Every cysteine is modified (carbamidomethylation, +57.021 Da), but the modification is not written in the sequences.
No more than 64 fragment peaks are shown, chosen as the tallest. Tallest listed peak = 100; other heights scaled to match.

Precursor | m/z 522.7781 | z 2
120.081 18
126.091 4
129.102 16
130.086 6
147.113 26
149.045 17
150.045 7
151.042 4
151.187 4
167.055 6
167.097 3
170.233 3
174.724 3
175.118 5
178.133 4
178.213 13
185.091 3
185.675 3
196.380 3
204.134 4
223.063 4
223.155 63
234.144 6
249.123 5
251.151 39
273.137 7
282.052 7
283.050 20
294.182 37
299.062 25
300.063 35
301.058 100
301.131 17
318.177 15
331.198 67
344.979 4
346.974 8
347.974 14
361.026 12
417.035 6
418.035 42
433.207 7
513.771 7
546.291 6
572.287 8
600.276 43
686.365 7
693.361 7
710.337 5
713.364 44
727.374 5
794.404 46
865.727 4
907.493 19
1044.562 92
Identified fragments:
- immonium F, 120.08
- y1-18, 129.10
- y1-17, 130.09
- y1, 147.11
- y2, 204.13
- a2, 223.16
- b2, 251.15
- y3, 318.18
- y4, 433.21
- prec-18^2, 513.77
- y5, 546.29
- y6, 693.36
- b6, 727.37
- y7, 794.40
- y8, 907.49
Top hit: HITFIDNGK
Estimated confidence: very high
Mods: none; Formula: C47H73N13O14; Backbone bonds with an ion: 8 of 8; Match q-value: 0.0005; Measured neutral mass: 1043.542 Da

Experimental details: The study's record names Spodoptera frugiperda and Trichoplusia ni. The sample was digested using trypsin. Fragments with a clear isotope pattern were recalculated as singly charged ions.